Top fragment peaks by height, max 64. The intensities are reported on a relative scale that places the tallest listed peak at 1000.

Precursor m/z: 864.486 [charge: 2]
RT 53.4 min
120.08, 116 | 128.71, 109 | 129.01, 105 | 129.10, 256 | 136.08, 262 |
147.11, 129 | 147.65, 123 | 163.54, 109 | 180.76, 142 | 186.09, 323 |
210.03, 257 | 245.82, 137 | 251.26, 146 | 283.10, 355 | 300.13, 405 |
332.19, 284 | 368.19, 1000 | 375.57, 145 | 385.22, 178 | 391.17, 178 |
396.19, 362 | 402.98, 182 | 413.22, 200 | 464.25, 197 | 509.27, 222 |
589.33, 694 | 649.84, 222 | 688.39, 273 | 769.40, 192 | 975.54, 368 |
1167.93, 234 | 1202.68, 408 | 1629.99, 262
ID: QGNIINLSSLVGSIGQK, confident
PTMs: none
Chemical formula: C74H130N22O25
Calculated mass: 1726.9577 Da
Share of listed intensity explained: 52%
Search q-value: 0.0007
Source protein: 17-beta-hydroxysteroid dehydrogenase 14 (DHB14, B5XFG4)
Taxon: Salmo salar
Order not fixed by the main ion series: Q1-G2, N6-L7, S8-L10, G12-I14, G15-Q16
Annotated peaks:
120.08, 116 <unassigned> | 128.71, 109 <unassigned> | 129.01, 105 <unassigned> | 129.10, 256 <y1-H2O+> | 136.08, 262 <unassigned> |
147.11, 129 <y1+> | 147.65, 123 <unassigned> | 163.54, 109 <unassigned> | 180.76, 142 <unassigned> | 186.09, 323 <b2+> |
210.03, 257 <unassigned> | 245.82, 137 <unassigned> | 251.26, 146 <unassigned> | 283.10, 355 <b3-NH3+> | 300.13, 405 <b3+> |
332.19, 284 <y3+> | 368.19, 1000 <unassigned> | 375.57, 145 <unassigned> | 385.22, 178 <a4+> | 391.17, 178 <unassigned> |
396.19, 362 <b4-NH3+> | 402.98, 182 <unassigned> | 413.22, 200 <b4+> | 464.25, 197 <unassigned> | 509.27, 222 <b5-NH3+> |
589.33, 694 <y6+> | 649.84, 222 <unassigned> | 688.39, 273 <y7+> | 769.40, 192 <unassigned> | 975.54, 368 <y10+> |
1167.93, 234 <unassigned> | 1202.68, 408 <y12+> | 1629.99, 262 <unassigned>

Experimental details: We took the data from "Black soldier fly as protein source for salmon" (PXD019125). Organism(s): Salmo salar. Sample conditions: material: skin mucus; time: 7 weeks of feeding. The proteins underwent trypsin digestion. The instrument was Q Exactive, and the fragmentation method was HCD.